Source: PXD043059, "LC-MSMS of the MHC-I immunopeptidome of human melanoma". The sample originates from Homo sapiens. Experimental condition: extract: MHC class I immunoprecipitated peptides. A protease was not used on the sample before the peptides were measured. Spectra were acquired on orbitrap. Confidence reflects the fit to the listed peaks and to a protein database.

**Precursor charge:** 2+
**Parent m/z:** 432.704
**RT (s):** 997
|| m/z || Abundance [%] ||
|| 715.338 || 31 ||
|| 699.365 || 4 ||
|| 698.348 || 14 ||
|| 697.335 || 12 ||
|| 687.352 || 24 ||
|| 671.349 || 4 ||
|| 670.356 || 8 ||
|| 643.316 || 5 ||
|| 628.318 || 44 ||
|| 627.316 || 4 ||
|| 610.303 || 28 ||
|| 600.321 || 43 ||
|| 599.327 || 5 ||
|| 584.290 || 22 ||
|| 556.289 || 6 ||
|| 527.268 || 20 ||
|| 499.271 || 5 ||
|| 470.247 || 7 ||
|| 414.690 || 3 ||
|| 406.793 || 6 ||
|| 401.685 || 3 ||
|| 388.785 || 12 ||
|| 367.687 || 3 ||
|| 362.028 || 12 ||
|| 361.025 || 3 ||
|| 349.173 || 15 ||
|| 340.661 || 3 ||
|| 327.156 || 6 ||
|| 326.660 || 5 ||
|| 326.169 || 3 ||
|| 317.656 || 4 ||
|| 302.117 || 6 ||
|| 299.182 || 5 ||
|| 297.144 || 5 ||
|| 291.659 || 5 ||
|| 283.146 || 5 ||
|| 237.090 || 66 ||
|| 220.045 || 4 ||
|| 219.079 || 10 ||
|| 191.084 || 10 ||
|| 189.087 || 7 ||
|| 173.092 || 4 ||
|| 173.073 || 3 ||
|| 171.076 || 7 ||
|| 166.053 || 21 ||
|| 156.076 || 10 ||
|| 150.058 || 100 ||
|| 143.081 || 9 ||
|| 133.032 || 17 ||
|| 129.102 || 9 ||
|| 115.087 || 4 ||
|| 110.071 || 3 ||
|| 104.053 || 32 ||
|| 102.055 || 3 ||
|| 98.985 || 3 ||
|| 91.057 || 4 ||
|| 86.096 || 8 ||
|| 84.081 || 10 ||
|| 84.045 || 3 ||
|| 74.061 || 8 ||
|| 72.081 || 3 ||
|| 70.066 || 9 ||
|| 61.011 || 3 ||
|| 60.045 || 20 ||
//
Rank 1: AARGNGTSM
ID confidence: firm, 99%
Formula: C32H57N13O13S
Monoisotopic mass: 863.3919 Da
Taxon: Homo sapiens
Observed mass: 863.393 Da
Annotated peaks: 150.058 y1 +M, 237.090 y2 +S, 143.081 b2 +AA, 299.182 b3 +R, 470.247 b5 +GN, 527.268 b6 +G, 628.318 b7 +T, 219.079 y2-H2O, 610.303 b7-H2O, 697.335 b8-H2O, 349.173 b8-H2O 2+, 115.087 a2, 499.271 a6, 600.321 a7, 171.076 internal-TS-H2O, 189.087 internal-TS, 60.045 imm(S), 74.061 imm(T), 104.053 imm(M)